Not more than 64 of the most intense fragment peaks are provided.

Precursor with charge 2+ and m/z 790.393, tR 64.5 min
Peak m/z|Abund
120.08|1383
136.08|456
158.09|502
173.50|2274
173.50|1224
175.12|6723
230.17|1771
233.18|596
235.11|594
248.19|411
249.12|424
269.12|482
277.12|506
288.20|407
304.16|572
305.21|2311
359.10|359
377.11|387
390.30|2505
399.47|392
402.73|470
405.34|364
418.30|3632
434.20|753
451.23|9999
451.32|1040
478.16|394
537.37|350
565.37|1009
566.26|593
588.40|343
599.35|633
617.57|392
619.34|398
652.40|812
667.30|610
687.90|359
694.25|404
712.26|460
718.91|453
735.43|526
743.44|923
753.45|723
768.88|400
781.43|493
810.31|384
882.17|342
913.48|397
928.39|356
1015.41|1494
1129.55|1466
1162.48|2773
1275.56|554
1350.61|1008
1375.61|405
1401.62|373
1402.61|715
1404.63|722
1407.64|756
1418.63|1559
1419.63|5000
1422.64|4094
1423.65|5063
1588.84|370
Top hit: [TMTpro]-IFSTC[Carbamidomethyl]TDFER 0.99
Modified residues: a TMTpro tag on the N-terminus and carbamidomethylation on C5
Theoretical neutral mass: 1578.7673 Da
Matched intensity: 54%
Cleavages seen: 9 of 9
Species: Rattus norvegicus
Neutral mass: 1578.771 Da
Order taken from the database: none
Peak labels: 120.08 [imm(F)]; 158.09 [y1-NH3+]; 175.12 [y1+]; 235.11 [int(FS)]; 249.12 [int(FE-CO)]; 277.12 [int(FE)]; 304.16 [y2+]; 305.21 [whole tag]; 359.10 [int(C[Carbamidomethyl]TD-H2O)]; 377.11 [int(C[Carbamidomethyl]TD)]; 390.30 [a1+]; 418.30 [b1+]; 434.20 [y3-NH3+]; 451.23 [y3+]; 478.16 [int(TC[Carbamidomethyl]TD)]; 537.37 [a2+]; 565.37 [b2+]; 566.26 [y4+]; 652.40 [b3+]; 667.30 [y5+]; 735.43 [b4-H2O+]; 753.45 [b4+]; 810.31 [y6-NH3+]; 913.48 [b5+]; 928.39 [y7+]; 1015.41 [y8+]; 1129.55 [b7+]; 1162.48 [y9+]

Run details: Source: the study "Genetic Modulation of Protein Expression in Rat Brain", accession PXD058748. This sample is of Rattus norvegicus origin. Experimental condition: material: whole brain. Protein cleavage by trypsin. Acquisition details: instrument Orbitrap Fusion, fragmentation HCD.